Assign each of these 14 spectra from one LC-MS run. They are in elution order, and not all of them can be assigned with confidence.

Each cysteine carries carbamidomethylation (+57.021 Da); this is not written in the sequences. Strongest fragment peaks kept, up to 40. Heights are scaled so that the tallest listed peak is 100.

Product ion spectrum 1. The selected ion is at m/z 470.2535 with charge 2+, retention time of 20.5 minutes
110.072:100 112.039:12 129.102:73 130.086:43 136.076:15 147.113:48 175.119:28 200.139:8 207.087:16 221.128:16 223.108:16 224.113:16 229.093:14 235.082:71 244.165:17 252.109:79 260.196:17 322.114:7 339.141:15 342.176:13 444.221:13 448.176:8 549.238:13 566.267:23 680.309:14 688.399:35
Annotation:
immonium H	110.072
b2	252.109
y1-H2O	129.102
b2-NH3	235.082
y1	147.113
y1-NH3	130.086
y6	688.399
b5	566.267
y2	260.196
a2	224.113
b3	339.141
b6	680.309
internal NN	229.093
b5-NH3	549.238
internal INN	342.176
b3-NH3	322.114
Interpretation: NHSINNIK, probability 90%
PTMs: none | Molecular formula: C39H66N14O13 | Mass error: -1.0 ppm | Bonds covered: 5 of 7 | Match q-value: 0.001 | Measured neutral mass: 938.492 Da | Residues the ladder does not order: N1-H2, I4-N5

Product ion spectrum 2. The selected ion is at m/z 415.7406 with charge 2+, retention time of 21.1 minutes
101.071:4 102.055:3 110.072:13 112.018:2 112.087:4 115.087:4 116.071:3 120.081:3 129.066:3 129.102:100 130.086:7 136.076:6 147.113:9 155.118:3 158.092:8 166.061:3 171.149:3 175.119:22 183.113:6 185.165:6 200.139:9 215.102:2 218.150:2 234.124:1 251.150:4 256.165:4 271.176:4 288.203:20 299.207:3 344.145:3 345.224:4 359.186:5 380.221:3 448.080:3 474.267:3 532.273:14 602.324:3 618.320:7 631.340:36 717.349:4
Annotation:
y5	631.340
y1	175.119
y2	288.203
y4	532.273
b2	200.139
y1-NH3	158.092
b2-NH3	183.113
y2-NH3	271.176
immonium R-NH3	112.087
y6(2+)	380.221
immonium E	102.055
b3	299.207
internal VDE	344.145
Interpretation: AKVDEIR, probability 85%
PTMs: none | Molecular formula: C35H63N11O12 | Mass error: +1.1 ppm | Bonds covered: 5 of 6 | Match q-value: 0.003 | Measured neutral mass: 829.467 Da | Residues the ladder does not order: D4-E5

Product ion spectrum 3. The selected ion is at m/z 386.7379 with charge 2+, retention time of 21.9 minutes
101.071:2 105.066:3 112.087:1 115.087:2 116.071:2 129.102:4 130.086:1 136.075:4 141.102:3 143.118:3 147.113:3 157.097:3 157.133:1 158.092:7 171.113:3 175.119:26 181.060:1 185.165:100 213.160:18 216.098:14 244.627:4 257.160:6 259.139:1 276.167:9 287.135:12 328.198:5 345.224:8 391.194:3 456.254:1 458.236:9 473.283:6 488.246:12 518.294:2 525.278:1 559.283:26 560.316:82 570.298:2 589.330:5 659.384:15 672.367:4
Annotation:
a2	185.165
y5	560.316
y1	175.119
b2	213.160
y6	659.384
internal SQ	216.098
internal SQA	287.135
y3	345.224
y1-NH3	158.092
y2-NH3	257.160
y4	473.283
y3-NH3	328.198
internal AV-CO	143.118
internal AV	171.113
immonium Q	101.071
y4-NH3	456.254
immonium R-NH3	112.087
Interpretation: LVSQAVR, probability 90%
PTMs: none | Molecular formula: C33H61N11O10 | Mass error: +1.2 ppm | Bonds covered: 5 of 6 | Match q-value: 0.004 | From protein: DZANK-type domain-containing protein (Synpcc7942_1402, Q31ND7) | Measured neutral mass: 771.461 Da | Residues the ladder does not order: A5-V6

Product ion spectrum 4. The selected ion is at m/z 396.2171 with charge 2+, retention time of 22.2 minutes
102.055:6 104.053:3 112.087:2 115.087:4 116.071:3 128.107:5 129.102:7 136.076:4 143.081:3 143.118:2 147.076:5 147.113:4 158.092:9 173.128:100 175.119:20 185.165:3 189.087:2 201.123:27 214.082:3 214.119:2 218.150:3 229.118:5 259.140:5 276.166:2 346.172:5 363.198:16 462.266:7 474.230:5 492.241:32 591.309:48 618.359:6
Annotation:
a2	173.128
y5	591.309
y4	492.241
b2	201.123
y1	175.119
y3	363.198
y1-NH3	158.092
immonium E	102.055
y2-NH3	259.140
y3-NH3	346.172
y4-H2O	474.230
internal VE	229.118
immonium R-NH3	112.087
y2	276.166
internal ST	189.087
Interpretation: SLVESTR, probability 95%
PTMs: none | Molecular formula: C32H58N10O13 | Mass error: +1.5 ppm | Bonds covered: 5 of 6 | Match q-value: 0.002 | From protein: Phosphoribosylformylglycinamidine cyclo-ligase (purM, Q31PY7) | Measured neutral mass: 790.420 Da | Residues the ladder does not order: S1-L2

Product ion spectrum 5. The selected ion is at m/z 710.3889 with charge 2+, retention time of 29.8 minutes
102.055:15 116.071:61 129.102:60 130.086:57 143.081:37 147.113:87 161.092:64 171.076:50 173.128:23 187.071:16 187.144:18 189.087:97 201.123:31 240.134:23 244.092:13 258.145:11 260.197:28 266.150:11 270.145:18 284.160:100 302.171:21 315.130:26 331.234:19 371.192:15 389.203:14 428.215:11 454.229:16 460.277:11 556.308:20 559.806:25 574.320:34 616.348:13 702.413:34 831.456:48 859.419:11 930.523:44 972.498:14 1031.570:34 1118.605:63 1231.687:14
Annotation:
b3-H2O	284.160
b2	189.087
y1	147.113
a2	161.092
y10	1118.605
y1-H2O	129.102
y1-NH3	130.086
b2-H2O	171.076
y7	831.456
y8	930.523
y9	1031.570
y5	574.320
y6	702.413
internal LS	201.123
y2	260.197
internal NEA	315.130
y10(2+)	559.806
internal EK-H2O	240.134
internal LS-CO	173.128
b3	302.171
y5-H2O	556.308
y3	331.234
b4-H2O	371.192
immonium E	102.055
y11	1231.687
b4	389.203
internal NE	244.092
y11(2+)	616.348
internal NEAI	428.215
y4	460.277
internal EK	258.145
Interpretation: STLSTVEKNEAIK, probability 99%
PTMs: none | Molecular formula: C60H106N16O23 | Mass error: +1.1 ppm | Bonds covered: 11 of 12 | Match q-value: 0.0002 | From protein: Phycobiliprotein ApcE (apcE, P28035) | Measured neutral mass: 1418.763 Da | Residues the ladder does not order: S1-T2

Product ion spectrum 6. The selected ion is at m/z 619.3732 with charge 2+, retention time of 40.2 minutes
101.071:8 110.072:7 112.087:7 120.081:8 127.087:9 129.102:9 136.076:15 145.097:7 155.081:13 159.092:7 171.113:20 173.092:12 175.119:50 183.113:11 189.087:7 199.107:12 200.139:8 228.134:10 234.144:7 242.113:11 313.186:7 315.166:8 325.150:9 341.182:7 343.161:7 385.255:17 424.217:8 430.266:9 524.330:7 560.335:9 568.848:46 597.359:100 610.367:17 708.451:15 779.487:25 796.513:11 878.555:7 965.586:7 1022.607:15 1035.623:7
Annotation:
y1	175.119
y11(2+)	568.848
y7-NH3	779.487
a2	171.113
y3	385.255
precursor-H2O(2+)	610.367
y10-NH3	1022.607
y6-NH3	708.451
internal PG	155.081
b2	199.107
y7	796.513
internal PGS	242.113
a3	228.134
b4-H2O	325.150
y11-NH3(2+)	560.335
internal PG-CO	127.087
b5-H2O	424.217
a4	315.166
b4	343.161
immonium R-NH3	112.087
y8-NH3	878.555
y4-NH3	524.330
y9-NH3	965.586
internal PGSV	341.182
Interpretation: TPGSVAALRPLR, probability 99%
PTMs: none | Molecular formula: C54H96N18O15 | Mass error: +1.3 ppm | Bonds covered: 6 of 11 | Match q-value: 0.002 | From protein: Cell shape-determining protein MreB (mreB, Q31RI7) | Measured neutral mass: 1236.732 Da | Residues the ladder does not order: G3-S4, A6-R9, P10-L11

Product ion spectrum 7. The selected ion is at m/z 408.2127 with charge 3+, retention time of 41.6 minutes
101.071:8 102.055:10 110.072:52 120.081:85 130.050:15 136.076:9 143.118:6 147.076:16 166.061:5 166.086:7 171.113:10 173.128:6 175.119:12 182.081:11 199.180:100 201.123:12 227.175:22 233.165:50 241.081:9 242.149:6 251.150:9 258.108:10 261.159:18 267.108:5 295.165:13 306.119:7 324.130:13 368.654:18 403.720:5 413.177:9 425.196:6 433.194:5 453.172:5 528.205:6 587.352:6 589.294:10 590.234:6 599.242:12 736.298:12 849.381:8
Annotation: none
Interpretation: unassigned
Measured neutral mass: 1221.616 Da

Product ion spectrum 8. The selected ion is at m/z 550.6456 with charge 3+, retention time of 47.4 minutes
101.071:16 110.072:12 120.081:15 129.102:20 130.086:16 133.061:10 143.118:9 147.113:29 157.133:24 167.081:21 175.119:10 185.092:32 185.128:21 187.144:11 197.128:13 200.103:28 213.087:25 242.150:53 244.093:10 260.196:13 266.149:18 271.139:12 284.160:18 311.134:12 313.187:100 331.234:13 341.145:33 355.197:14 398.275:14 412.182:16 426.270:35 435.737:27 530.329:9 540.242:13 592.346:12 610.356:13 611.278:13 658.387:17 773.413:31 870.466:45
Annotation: none
Interpretation: unassigned
Measured neutral mass: 1648.915 Da

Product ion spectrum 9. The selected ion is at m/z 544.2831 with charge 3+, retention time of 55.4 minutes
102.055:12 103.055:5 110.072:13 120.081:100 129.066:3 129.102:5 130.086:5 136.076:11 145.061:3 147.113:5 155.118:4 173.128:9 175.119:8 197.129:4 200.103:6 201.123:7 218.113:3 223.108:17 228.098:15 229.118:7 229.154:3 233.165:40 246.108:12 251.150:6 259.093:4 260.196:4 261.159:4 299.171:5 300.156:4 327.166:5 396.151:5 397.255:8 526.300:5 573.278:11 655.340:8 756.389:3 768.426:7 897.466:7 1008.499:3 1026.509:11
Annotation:
immonium F	120.081
a2	233.165
internal SGT-H2O	228.098
immonium H	110.072
internal SGT	246.108
immonium E	102.055
y8	1026.509
internal IS-CO	173.128
y5	655.340
y3	397.255
y7	897.466
internal IS	201.123
y6	768.426
internal VE	229.118
internal HL	251.150
internal EEH	396.151
y4	526.300
y1-H2O	129.102
y1	147.113
y1-NH3	130.086
b2	261.159
y2	260.196
internal EE	259.093
internal SG	145.061
y8-H2O	1008.499
Interpretation: FISGTVEEIEEHLK, probability 99%
PTMs: none | Molecular formula: C73H115N17O25 | Mass error: +1.5 ppm | Bonds covered: 9 of 13 | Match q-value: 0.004 | From protein: ANL58 (Synpcc7942_B2655, Q8KUT3) | Measured neutral mass: 1629.827 Da | Residues the ladder does not order: F1-I2, S3-V6

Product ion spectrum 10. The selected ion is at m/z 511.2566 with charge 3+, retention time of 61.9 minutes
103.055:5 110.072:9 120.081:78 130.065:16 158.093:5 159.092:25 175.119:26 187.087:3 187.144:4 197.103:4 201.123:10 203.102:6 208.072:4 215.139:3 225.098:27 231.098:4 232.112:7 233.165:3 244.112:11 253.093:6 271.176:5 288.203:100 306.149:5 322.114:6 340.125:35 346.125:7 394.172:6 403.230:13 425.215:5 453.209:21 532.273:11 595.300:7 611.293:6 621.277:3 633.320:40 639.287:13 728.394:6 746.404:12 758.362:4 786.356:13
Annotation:
y2	288.203
immonium F	120.081
y5	633.320
b3	340.125
b2	225.098
y1	175.119
immonium W	159.092
b4	453.209
b5	639.287
y3	403.230
b6	786.356
y6	746.404
y4	532.273
immonium H	110.072
internal TED	346.125
b3-H2O	322.114
internal HD	253.093
y6-H2O	728.394
a5	611.293
internal TE-CO	203.102
a4	425.215
y2-NH3	271.176
y1-NH3	158.093
a2	197.103
a6	758.362
internal LT-CO	187.144
internal TE	231.098
internal LT	215.139
b5-H2O	621.277
Interpretation: SHDLWFLTEDIR, probability 99%
PTMs: none | Molecular formula: C70H102N18O21 | Mass error: +0.8 ppm | Bonds covered: 10 of 11 | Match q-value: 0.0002 | From protein: Nitrate/nitrite binding protein NrtA (nrtA, P38043) | Measured neutral mass: 1530.748 Da | Residues the ladder does not order: S1-H2

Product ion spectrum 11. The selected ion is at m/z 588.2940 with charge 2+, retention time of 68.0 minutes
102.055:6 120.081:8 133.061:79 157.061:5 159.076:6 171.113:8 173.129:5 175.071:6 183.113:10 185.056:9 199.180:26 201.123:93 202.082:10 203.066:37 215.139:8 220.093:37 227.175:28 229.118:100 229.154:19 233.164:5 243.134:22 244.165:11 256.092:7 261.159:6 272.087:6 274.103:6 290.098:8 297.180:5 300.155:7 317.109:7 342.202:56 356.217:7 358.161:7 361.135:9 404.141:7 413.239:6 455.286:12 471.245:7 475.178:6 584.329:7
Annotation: none
Interpretation: no reliable match
Measured neutral mass: 1174.573 Da

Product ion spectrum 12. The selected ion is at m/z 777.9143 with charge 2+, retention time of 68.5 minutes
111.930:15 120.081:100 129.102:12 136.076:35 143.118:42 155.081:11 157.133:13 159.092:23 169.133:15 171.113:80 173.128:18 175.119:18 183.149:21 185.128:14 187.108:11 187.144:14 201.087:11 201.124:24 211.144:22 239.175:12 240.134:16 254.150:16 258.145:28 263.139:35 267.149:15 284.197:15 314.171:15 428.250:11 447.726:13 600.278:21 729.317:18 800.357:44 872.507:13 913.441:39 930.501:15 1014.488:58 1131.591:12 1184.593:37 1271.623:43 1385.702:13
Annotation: none
Interpretation: not identified
Measured neutral mass: 1553.814 Da

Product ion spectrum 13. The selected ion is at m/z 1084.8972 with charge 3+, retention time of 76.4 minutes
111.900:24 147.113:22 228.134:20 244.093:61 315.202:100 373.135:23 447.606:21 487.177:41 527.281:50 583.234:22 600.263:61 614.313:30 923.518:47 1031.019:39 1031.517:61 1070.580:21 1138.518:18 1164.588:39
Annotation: none
Interpretation: not identified
Measured neutral mass: 3251.670 Da

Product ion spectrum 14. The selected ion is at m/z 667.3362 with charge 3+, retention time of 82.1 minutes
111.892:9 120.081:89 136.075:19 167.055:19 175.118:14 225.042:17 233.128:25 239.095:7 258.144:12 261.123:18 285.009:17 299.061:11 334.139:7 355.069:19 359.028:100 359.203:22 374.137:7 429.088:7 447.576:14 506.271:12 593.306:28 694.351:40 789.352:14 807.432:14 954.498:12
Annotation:
immonium F	120.081
y6	694.351
y5	593.306
internal PY-CO	233.128
y3	359.203
immonium Y	136.075
internal PY	261.123
y7	807.432
internal PYLNWD	789.352
y1	175.118
y4	506.271
y8	954.498
b3	258.144
Interpretation: SGIPYLNWDFLTSFPSR, probability 99%
PTMs: none | Molecular formula: C95H134N22O26 | Mass error: +1.4 ppm | Bonds covered: 8 of 16 | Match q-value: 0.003 | From protein: Phosphate transport system permease protein PstA (Synpcc7942_2442, Q31KE7) | Measured neutral mass: 1998.987 Da | Residues the ladder does not order: S1-I3, P4-D9, P15-S16

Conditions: The sample analysed here came from Synechococcus elongatus PCC 7942 = FACHB-805. Experimental condition: strain: PCC 7942; material: isolated thylakoid membranes; genotype: wild type; medium: BG11; treatment: growth light (40 µmol photons m-2 s-1); time: 14 days. Digestion: trypsin. What were the spectra measured on? Q Exactive.